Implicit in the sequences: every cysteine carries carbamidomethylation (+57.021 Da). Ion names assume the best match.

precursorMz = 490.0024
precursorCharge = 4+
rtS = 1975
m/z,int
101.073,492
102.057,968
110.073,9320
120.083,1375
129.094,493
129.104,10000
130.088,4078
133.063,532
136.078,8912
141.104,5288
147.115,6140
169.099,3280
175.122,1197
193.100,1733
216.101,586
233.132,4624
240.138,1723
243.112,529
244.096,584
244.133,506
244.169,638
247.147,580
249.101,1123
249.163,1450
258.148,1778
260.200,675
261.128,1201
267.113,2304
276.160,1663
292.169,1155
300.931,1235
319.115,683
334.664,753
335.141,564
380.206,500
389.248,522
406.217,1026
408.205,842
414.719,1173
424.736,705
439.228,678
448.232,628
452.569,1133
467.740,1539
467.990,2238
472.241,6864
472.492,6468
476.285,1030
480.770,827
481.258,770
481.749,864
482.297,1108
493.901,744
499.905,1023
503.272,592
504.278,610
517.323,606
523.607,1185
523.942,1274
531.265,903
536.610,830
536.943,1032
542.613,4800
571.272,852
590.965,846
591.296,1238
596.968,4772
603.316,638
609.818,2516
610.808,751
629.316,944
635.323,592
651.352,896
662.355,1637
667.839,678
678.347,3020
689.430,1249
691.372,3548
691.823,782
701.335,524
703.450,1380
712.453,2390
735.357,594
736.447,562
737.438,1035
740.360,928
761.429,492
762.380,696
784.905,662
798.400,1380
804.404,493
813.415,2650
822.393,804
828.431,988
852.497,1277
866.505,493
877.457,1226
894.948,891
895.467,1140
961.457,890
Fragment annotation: y1-H2O+ 129.104 | Imm-H 110.073 | Imm-Y 136.078 | y18++++ 472.241 | y18++++ M+1 472.492 | y1+ 147.115 | a2+ 141.104 | y16+++ 542.613 | y17+++ 596.968 | int. PY-CO 233.132 | y1-NH3+ 130.088 | y6+ 691.372 | b2+ 169.099 | y12++ 678.347 | y16++ 813.415 | y11++ 609.818 | y2-H2O+ 258.148 | y2+ 276.160 | y15+++ M+1 523.942 | int. PY 261.128 | y15+++ 523.607 | y7++ 414.719 | y12+++ 452.569 | y7+ 828.431 | Imm-E 102.057 | y18+++ 629.316 | int. PYGGGV 531.265 | y17++ 894.948 | y15++ 784.905 | int. SQ 216.101 | int. YGGG 335.141 | y3+ 389.248 | y16-H2O++ 804.404 | Imm-Q 101.073
Best hit: APYGGGVHGGLYHSQSIEK
Match confidence: very strong
Modifications: none
Precursor error: +16.1 ppm
Matched intensity: 62%
Taxon: Brochothrix thermosphacta
Measured neutral mass: 1955.980 Da

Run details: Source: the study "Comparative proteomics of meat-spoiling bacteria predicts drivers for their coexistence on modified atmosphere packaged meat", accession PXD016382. Experimental condition: material: bacterial cells; medium: meat simulation medium; time: exponential growth phase. The proteins underwent trypsin digestion. Fragmentation by HCD; spectra measured on Q Exactive HF-X.